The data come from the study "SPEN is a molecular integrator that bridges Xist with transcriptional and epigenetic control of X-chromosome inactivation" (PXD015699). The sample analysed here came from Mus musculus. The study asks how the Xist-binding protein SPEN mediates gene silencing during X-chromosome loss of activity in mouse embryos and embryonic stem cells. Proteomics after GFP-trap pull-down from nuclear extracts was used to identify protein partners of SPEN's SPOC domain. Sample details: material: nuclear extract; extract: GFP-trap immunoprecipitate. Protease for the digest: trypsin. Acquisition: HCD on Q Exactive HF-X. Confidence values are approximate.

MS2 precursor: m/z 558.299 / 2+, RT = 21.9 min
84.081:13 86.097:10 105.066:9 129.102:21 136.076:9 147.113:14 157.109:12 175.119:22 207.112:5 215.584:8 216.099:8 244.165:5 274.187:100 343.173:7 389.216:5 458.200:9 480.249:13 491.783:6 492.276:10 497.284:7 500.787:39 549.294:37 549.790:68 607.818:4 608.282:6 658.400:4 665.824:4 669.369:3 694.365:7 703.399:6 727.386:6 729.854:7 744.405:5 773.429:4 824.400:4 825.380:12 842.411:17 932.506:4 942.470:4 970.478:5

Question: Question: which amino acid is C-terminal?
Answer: Residue: arginine (R).

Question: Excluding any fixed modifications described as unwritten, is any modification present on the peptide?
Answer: No, nothing to report.

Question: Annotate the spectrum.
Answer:
175.119: y1
274.187: y2
389.216: y3
658.400: y5
773.429: y6
500.787: y8 2+
343.173: b3
458.200: b4
727.386: b6
842.411: b7
157.109: y1-H2O
491.783: y8-H2O 2+
492.276: y8-NH3 2+
824.400: b7-H2O
825.380: b7-NH3
549.294: precursor-H2O 2+
549.790: precursor-NH3 2+
86.097: immonium L/I

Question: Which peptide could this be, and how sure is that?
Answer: DARDIRDVR [99%]

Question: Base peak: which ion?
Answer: That peak, m/z 274.187, is y2: the last 2 residues (VR), charge 1+.